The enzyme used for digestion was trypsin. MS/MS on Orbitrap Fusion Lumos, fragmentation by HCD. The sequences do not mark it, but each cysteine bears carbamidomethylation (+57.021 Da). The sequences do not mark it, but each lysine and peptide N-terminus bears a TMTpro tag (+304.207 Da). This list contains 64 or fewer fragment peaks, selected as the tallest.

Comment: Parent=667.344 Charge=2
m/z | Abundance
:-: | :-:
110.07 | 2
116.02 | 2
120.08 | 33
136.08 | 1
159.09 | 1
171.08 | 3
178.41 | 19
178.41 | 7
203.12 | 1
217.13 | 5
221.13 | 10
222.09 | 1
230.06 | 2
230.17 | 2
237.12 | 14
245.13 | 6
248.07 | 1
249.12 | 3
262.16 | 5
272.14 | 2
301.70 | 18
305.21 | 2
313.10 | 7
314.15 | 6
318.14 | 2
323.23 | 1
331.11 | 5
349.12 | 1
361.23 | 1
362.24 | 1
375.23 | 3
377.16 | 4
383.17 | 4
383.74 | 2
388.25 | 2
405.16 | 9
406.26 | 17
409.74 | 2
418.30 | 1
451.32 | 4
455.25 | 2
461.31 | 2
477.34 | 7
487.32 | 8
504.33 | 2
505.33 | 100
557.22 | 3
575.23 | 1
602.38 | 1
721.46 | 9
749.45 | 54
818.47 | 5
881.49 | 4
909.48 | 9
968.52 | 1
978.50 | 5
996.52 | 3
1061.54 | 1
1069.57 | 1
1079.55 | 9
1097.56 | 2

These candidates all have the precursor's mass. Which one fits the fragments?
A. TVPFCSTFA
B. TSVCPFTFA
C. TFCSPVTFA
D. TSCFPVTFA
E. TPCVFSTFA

It is A, TVPFCSTFA.

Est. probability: 99%
Annotated peaks:
m/z 505.33: b2
m/z 749.45: b4
m/z 120.08: immonium F
m/z 406.26: b1
m/z 237.12: y2
m/z 221.13: TF-CO internal
m/z 1079.55: b7-H2O
m/z 721.46: a4
m/z 405.16: PFC internal
m/z 909.48: b5
m/z 487.32: b2-H2O
m/z 477.34: a2
m/z 245.13: PF internal
m/z 978.50: b6-H2O
m/z 217.13: PF-CO internal
m/z 331.11: CST-H2O internal
m/z 881.49: a5
m/z 249.12: TF internal
m/z 996.52: b6
m/z 1097.56: b7
m/z 305.21: intact tag
m/z 230.06: CS-H2O internal
m/z 602.38: b3
m/z 1069.57: a7
m/z 968.52: a6
m/z 248.07: CS internal
m/z 349.12: CST internal